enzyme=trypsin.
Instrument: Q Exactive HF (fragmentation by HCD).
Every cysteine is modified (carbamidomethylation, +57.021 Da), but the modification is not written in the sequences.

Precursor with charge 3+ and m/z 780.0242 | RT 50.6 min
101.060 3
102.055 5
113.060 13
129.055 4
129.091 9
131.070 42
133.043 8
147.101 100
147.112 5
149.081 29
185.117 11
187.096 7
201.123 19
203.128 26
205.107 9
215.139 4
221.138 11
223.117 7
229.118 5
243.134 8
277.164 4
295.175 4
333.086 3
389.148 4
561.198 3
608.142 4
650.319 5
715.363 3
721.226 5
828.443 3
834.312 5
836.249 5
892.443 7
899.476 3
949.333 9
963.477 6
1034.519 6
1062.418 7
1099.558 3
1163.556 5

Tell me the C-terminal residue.
It is lysine (K).

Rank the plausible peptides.
DICGDCDLIIEAAIENM[+15.9949]EIK
Estimated probability: 0.99
Also possible: -

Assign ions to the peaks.
147.112	y(1) +K
650.319	y(5)
892.443	y(7) +IE
963.477	y(8) +A
1034.519	y(9) +A
1163.556	y(10) +E
229.118	b(2) +DI
389.148	b(3) +C
561.198	b(5) +GD
721.226	b(6) +C
836.249	b(7) +D
949.333	b(8) +L
1062.418	b(9) +I
715.363	y(6)-64
828.443	y(7)-64
899.476	y(8)-64
1099.558	y(10)-64
201.123	a(2)
333.086	CGD internal
102.055	immonium E
133.043	immonium C(cam)

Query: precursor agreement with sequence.
Referenced to the computed m/z of 780.0252, the error is -1.3 ppm.

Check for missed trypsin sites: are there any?
Zero missed sites.

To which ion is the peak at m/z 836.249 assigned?
The identity of the m/z 836.249 peak is b(7): the first 7 residues (DICGDCD), charge 1+.

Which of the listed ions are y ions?
y1, y5, y7, y8, y9 and y10.